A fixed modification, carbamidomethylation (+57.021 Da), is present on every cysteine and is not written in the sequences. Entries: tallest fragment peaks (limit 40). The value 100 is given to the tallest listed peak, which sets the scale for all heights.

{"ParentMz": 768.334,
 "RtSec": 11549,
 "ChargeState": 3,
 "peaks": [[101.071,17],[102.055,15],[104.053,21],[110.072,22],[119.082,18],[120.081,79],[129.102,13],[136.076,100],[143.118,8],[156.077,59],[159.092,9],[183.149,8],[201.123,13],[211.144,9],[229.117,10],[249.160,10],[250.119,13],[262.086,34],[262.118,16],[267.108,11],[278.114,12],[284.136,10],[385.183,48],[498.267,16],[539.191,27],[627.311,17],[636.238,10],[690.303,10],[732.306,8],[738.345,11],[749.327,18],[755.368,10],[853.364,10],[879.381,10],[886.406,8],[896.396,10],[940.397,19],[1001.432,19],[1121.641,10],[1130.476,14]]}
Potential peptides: {"TCYNPLFNYEDMQEITQH": "99%"}
Modifications: only the fixed ones
Molecular formula: C100H143N25O34S2
Calculated monoisotopic mass: 2301.9671 Da
Share of listed intensity explained: 82%
Bond coverage: 14 of 17
Source protein: Protein NDRG1 (NDRG1, Q92597)
Protein positions: 71-88
Organism: Homo sapiens
Order not shown by the fragments: T1-C2, Y3-N4, N8-Y9
Ion assignments: y1 (156.077), y2 (284.136), y3 (385.183), y4 (498.267), y5 (627.311), y6 (755.368), y7 (886.406), y8 (1001.432), y9 (1130.476), b2 (262.086), b4 (539.191), b5 (636.238), b6 (749.327), b7 (896.396), y2-17 (267.108), y6-17 (738.345), b6-17 (732.306), internal PL-28 (183.149), internal PL (211.144), internal YN-28 (250.119), internal FN (262.118), internal YN (278.114), imm. Q (101.071), imm. E (102.055), imm. M (104.053), imm. H (110.072), imm. F (120.081), imm. Y (136.076)

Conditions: The sample originates from Homo sapiens. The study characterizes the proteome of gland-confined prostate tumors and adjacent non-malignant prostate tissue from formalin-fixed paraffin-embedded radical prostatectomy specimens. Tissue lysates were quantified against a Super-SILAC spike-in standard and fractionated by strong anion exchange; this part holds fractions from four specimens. The fragments were produced by HCD.